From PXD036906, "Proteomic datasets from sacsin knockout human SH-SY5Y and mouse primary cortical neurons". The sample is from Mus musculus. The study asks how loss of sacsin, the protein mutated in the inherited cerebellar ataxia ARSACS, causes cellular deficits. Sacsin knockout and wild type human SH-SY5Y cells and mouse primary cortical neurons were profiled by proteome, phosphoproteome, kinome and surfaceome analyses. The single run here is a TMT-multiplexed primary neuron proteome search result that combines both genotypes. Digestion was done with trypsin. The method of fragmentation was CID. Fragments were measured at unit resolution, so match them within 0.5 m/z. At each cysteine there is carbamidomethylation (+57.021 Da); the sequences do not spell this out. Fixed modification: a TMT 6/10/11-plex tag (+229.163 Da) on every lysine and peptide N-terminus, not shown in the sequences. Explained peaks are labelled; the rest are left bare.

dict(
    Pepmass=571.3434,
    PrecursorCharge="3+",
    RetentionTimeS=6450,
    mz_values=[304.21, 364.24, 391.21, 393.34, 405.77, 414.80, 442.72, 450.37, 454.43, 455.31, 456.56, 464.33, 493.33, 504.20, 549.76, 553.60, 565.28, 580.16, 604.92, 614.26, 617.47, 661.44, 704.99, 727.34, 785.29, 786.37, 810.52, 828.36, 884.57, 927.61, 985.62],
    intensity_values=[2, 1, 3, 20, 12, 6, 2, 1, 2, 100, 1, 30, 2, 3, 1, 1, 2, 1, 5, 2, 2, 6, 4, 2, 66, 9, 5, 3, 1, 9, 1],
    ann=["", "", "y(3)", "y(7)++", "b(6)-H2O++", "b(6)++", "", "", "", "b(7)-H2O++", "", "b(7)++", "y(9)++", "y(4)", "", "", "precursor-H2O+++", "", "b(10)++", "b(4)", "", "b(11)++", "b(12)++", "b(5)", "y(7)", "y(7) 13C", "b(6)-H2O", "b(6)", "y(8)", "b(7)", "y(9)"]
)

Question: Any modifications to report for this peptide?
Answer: No.

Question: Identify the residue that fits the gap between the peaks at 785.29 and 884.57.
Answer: The distance between the peaks is 99.28, which fits the residue mass of valine (V), 99.07.

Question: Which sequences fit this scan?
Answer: EGVVITVPAIISER [99%]

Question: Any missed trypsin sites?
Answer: Zero missed sites.

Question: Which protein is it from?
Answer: Synaptosomal-associated protein 47 (Snap47, Q8R570), residues 206 to 219.

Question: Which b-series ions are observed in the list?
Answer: b4, b5, b6, b7, b10, b11 and b12.